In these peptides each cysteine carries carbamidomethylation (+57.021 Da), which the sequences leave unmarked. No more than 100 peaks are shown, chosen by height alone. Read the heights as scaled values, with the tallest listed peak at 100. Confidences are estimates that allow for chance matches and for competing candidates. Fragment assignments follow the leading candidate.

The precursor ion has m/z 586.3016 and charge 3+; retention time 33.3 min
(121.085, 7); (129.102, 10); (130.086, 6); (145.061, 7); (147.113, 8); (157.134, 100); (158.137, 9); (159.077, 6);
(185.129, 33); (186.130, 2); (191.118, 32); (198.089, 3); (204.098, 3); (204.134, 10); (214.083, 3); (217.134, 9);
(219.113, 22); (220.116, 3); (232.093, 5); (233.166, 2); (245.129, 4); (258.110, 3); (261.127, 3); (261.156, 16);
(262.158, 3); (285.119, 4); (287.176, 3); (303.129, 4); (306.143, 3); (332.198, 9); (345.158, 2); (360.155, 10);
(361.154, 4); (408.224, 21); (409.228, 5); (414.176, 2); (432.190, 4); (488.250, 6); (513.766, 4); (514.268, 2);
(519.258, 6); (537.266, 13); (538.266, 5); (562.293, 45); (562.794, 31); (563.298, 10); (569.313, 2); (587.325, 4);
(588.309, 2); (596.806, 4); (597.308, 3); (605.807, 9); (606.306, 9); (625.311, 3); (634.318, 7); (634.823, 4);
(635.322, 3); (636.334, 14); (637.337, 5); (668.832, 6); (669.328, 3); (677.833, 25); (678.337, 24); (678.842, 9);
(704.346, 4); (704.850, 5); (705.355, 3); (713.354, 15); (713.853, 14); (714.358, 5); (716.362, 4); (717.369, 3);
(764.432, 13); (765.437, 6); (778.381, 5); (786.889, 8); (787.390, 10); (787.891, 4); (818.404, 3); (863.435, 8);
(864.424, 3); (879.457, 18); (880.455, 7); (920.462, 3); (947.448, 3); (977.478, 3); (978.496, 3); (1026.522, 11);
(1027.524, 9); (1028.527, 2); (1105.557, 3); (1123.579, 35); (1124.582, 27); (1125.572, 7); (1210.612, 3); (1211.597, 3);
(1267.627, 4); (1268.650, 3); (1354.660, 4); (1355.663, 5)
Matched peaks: 147.11 y1+ +K, 204.13 y2+ +G, 261.16 y3+ +G, 408.22 y4+ +F, 537.27 y5+ +E, 636.33 y6+ +V, 764.43 y7+ +K, 879.46 y8+ +D, 1026.52 y9+ +F, 513.77 y9++, 1123.58 y10+ +P, 562.29 y10++, 1210.61 y11+ +S, 605.81 y11++, 1267.63 y12+ +G, 1354.66 y13+ +S, 677.83 y13++, 713.35 y14++ +A, 786.89 y15++ +F, 185.13 b2+ +AI, 332.20 b3+ +F, 634.32 b7+, 129.10 y1-H2O+, 130.09 y1-NH3+, 519.26 y5-H2O+, 1105.56 y10-H2O+, 596.81 y11-H2O++, 625.31 y12-H2O++, 668.83 y13-H2O++, 704.35 y14-H2O++, 778.38 y15-NH3++, 157.13 a2+, 145.06 int SG, 159.08 int AS, 191.12 int FA-CO, 214.08 int SGS-H2O, 217.13 int PF-CO, 219.11 int FA, 232.09 int SGS, 245.13 int PF, 303.13 int ASGS, 306.14 int FAS, 360.16 int PFD, 488.25 int PFDK, 716.36 int PFDKVE, 158.14 a2+ isotope, 186.13 b2+ isotope, 220.12 int FA isotope, 262.16 y3+ isotope, 409.23 y4+ isotope, 514.27 y9++ isotope, 538.27 y5+ isotope, 562.79 y10++ isotope, 563.30 y10++ 2nd isotope, 597.31 y11-H2O++ isotope, 606.31 y11++ isotope, 635.32 b7+ isotope, 637.34 y6+ isotope, 669.33 y13-H2O++ isotope, 678.34 y13++ isotope, 678.84 y13++ 2nd isotope, 704.85 y14-H2O++ isotope, 705.36 y14-H2O++ 2nd isotope, 713.85 y14++ isotope, 714.36 y14++ 2nd isotope, 717.37 int PFDKVE isotope, 765.44 y7+ isotope, 787.39 y15++ isotope, 787.89 y15++ 2nd isotope, 880.46 y8+ isotope, 1027.52 y9+ isotope, 1028.53 y9+ 2nd isotope, 1124.58 y10+ isotope, 1355.66 y13+ isotope
Best hit: AIFASGSPFDKVEFGGK (prob. 0.99)
PTMs: none
Chemical formula: C82H121N19O24
Calculated monoisotopic mass: 1755.8832 Da
Precursor mass error: -0.1 ppm
Share of listed intensity explained: 90%
Backbone bonds with an ion: 15 of 16
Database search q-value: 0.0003
Stretches of unproven order: A1-I2

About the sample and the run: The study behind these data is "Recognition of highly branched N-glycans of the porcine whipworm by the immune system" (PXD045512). The biological material was derived from Trichuris suis. The peptides result from digestion with trypsin. Instrument of acquisition: Q Exactive.